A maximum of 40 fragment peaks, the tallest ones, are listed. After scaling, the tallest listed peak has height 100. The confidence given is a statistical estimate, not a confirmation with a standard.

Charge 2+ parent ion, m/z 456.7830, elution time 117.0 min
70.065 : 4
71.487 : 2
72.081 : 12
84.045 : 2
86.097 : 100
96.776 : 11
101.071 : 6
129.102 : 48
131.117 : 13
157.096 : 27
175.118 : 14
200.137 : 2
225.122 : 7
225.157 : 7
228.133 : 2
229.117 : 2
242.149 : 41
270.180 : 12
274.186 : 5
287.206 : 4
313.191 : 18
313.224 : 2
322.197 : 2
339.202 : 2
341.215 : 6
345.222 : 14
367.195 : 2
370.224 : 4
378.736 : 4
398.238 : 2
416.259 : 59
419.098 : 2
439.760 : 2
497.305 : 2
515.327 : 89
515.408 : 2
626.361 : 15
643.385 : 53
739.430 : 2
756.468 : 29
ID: GVLQVAAVR (0.99)
PTMs: none | Monoisotopic mass: 911.5553 Da | Error: -4.2 ppm | Matched intensity: 87% | Backbone bonds with an ion: 7 of 8 | Order taken from the database: G1-V2
Assignments: imm(V) at 72.081 | imm(Q-NH3) at 84.045 | imm(L/I) at 86.097 | imm(Q) at 101.071 | a2 at 129.102 | b2 at 157.096 | y1 at 175.118 | int. QV-CO at 200.137 | int. QV at 228.133 | int. LQ at 242.149 | b3 at 270.180 | y2 at 274.186 | y6^2 at 322.197 | int. VLQ at 341.215 | y3 at 345.222 | y7-NH3^2 at 370.224 | y7^2 at 378.736 | b4 at 398.238 | y4 at 416.259 | b5 at 497.305 | y5 at 515.327 | y6-NH3 at 626.361 | y6 at 643.385 | y7 at 756.468

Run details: Sample conditions: organism: Synechococcus; treatment: cyanophage infection. Digestion: trypsin. Recorded with HCD fragmentation (instrument: Q Exactive).